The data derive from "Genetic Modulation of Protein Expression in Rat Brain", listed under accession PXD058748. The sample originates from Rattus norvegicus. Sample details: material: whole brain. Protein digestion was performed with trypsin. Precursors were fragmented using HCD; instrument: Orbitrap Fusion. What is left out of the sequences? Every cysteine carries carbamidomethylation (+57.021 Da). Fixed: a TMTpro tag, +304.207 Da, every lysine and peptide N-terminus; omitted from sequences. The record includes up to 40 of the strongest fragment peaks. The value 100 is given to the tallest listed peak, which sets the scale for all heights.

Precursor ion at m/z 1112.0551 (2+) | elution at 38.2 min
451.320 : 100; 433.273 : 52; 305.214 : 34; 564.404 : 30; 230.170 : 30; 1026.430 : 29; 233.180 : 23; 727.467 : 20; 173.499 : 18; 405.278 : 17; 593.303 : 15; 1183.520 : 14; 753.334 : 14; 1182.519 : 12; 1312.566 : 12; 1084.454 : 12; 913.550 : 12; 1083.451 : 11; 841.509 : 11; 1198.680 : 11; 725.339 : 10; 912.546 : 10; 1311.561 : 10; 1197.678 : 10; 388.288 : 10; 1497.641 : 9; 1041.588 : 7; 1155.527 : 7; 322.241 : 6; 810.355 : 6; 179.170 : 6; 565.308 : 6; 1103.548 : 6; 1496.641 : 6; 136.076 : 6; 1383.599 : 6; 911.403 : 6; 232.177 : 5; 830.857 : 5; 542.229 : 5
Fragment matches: 136.076 (imm Y) | 305.214 (cleaved tag) | 405.278 (a1) | 433.273 (b1) | 451.320 (y1) | 564.404 (y2) | 565.308 (a2) | 593.303 (b2) | 725.339 (a3) | 727.467 (y3) | 753.334 (b3) | 810.355 (b4) | 841.509 (y4) | 911.403 (b5) | 912.546 (y5) | 1026.430 (b6) | 1041.588 (y6) | 1083.451 (b7) | 1084.454 (b7 13C) | 1103.548 (precursor-NH3++) | 1182.519 (b8) | 1183.520 (b8 13C) | 1197.678 (y8) | 1198.680 (y8 13C) | 1311.561 (b9) | 1312.566 (b9 13C) | 1496.641 (b11) | 1497.641 (b11 13C)
Interpretation: QCCGTDGVEANYIK (99%)
Calculated mass: 2222.0957 Da; Mass error: -0.0 ppm; Intensity explained: 78%; Bonds covered: 13 of 13; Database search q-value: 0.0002; Precursor neutral mass: 2222.096 Da; Stretches of unproven order: none